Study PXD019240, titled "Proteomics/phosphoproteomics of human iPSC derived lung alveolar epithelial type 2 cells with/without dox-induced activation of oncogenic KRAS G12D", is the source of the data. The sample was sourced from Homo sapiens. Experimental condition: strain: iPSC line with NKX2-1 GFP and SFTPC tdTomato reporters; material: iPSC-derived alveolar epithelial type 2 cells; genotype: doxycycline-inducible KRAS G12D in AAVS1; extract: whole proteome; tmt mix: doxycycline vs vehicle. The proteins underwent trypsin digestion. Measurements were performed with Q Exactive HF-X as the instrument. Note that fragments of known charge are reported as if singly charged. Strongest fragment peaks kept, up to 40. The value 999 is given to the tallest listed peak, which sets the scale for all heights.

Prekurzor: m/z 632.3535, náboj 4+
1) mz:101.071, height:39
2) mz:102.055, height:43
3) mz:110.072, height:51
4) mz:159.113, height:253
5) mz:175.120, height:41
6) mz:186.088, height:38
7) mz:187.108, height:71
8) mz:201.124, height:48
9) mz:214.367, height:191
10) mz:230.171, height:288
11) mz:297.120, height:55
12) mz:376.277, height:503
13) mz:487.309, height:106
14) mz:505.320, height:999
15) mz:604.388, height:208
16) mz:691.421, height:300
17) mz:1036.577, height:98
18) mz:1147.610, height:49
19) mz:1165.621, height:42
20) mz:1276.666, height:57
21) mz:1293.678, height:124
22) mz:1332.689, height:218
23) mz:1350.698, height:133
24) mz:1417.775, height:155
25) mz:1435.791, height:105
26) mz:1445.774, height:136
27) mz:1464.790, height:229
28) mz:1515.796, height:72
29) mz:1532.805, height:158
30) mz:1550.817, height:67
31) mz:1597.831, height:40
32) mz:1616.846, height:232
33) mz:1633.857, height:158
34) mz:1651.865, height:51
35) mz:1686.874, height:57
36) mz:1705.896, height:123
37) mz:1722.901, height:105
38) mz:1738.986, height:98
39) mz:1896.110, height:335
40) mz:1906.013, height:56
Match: EGQGLGK[+229.1629]HEQGLSTALSVEK[+229.1629] - confident
Chemical formula: C103[13C]8H186N28[15N]2O36
Explained intensity: 71%
Cleavages seen: 11 of 19
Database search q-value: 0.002
Precursor neutral mass: 2525.385 Da
Identified fragments: Q immonium at 101.071, a1 at 102.055, H immonium at 110.072, int SV-28 at 159.113, int GQ at 186.088, int SV at 187.108, int LS at 201.124, whole tag at 230.171, b3-18 at 297.120, y1 at 376.277, y2-18 at 487.309, y2 at 505.320, y3 at 604.388, y4 at 691.421, b8 at 1036.577, b9-18 at 1147.610, b9 at 1165.621, b10 at 1293.678, b11-18 at 1332.689, b11 at 1350.698, b12-18 at 1445.774, b13-18 at 1532.805, b13 at 1550.817, b14-18 at 1633.857, b14 at 1651.865, b15 at 1722.901